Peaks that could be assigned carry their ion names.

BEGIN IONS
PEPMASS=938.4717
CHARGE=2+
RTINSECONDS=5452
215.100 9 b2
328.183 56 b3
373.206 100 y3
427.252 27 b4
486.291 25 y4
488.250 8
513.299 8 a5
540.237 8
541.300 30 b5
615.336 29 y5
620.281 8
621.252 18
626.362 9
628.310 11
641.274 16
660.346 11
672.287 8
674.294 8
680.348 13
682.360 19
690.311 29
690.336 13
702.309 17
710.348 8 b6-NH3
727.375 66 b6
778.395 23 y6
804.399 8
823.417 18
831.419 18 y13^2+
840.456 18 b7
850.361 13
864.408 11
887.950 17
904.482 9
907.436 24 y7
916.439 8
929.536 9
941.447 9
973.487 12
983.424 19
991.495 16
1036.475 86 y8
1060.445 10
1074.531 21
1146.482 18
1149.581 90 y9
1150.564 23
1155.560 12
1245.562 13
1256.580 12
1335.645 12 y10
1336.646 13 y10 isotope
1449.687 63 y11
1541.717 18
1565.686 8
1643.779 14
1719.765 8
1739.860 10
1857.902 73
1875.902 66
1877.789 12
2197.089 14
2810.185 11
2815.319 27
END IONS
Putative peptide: DVIVNWIEEYEIPEK (confidence 99%)
PTMs: none | Chemical formula: C87H130N18O28 | Calculated monoisotopic mass: 1874.9302 Da | Precursor error: -0.7 ppm | Matched intensity: 50%

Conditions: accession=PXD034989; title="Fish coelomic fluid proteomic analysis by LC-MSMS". Proteolysis was carried out with trypsin. The measurements were made on timsTOF Pro.